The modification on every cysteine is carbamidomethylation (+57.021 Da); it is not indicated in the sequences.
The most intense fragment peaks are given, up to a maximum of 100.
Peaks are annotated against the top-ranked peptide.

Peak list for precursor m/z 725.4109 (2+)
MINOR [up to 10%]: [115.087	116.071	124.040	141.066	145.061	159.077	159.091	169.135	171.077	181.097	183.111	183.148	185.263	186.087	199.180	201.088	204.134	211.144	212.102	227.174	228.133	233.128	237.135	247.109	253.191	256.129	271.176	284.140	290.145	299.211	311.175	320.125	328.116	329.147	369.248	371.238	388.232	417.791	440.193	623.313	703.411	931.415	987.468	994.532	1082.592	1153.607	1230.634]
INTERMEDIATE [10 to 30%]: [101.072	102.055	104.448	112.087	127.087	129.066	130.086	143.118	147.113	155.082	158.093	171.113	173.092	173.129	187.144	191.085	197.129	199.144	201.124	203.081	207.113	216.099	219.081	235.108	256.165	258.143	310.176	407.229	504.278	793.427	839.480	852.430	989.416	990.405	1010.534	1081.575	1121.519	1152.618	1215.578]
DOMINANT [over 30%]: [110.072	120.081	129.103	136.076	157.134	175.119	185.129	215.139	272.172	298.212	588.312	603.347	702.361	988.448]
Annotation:
y1 +R 175.12
y2 +D 290.15
y4 +TI 504.28
y5 +V 603.35
y7 +HV 839.48
y9 +GN 1010.53
y10 +A 1081.58
y11 +A 1152.62
b2 +AL 185.13
b3 +L 298.21
b4 +A 369.25
y1-NH3 158.09
a2 157.13
internal LAA 256.17
imm. H 110.07
imm. R-NH3 112.09
Best candidate: ALLAAGNHVVTIDR
Confidence: 99%
Formula: C63H108N20O19 | Calculated monoisotopic mass: 1448.8100 Da | Precursor error: -1.9 ppm | Cleavages seen: 9 of 13 | Source protein: KR domain protein (L490_0081, A0ABR4RJW4) | Residues: 23-36 | Species: Bordetella bronchiseptica | Neutral mass: 1448.807 Da

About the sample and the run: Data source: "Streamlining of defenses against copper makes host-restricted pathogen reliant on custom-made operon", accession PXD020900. Sampled organism(s): Bordetella bronchiseptica. Proteins were subjected to digestion with trypsin. The experiment used Q Exactive as its mass spectrometer.